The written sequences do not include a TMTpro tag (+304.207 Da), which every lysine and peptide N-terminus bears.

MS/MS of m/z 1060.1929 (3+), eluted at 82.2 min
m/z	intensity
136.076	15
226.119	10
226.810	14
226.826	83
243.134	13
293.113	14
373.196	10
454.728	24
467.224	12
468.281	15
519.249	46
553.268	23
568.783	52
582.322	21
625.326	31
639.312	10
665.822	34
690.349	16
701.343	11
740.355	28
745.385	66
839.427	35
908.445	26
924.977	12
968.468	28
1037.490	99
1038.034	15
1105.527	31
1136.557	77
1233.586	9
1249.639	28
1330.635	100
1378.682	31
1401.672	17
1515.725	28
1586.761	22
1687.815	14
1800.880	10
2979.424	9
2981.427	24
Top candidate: YNYYEVLELTANAPQHEVTTAYER
Chance of being right: 99%
PTMs: only the fixed ones | Elemental formula: C137[13C]7H213N33[15N]2O46 | Theoretical neutral mass: 3177.5579 Da | Residues whose order the peaks leave open: T20-A21, Y22-R24
Annotated peaks:
1330.635 → y11
1037.490 → b5
1136.557 → b6
745.385 → b3
839.427 → y7
665.822 → y11++
1105.527 → y9
1378.682 → b8
740.355 → y6
968.468 → y8
1515.725 → y13
1249.639 → b7
908.445 → b4
553.268 → y9++
1586.761 → y14
582.322 → b2
1401.672 → y12
468.281 → b1
136.076 → immonium Y
293.113 → internal YE
1687.815 → y15
243.134 → internal LE
467.224 → y3
701.343 → y12++
639.312 → y5
1800.880 → y16
226.119 → internal PQ
1233.586 → y10

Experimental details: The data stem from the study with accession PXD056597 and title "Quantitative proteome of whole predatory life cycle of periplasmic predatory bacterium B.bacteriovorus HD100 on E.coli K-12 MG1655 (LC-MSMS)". Species: Bdellovibrio bacteriovorus HD100. Experimental condition: strain: HD100 and K-12 MG1655; material: cell pellet; genotype: wild type; medium: Ca/HEPES buffer. Enzymatic digestion was performed using trypsin. The peptides were measured on Orbitrap Fusion Lumos.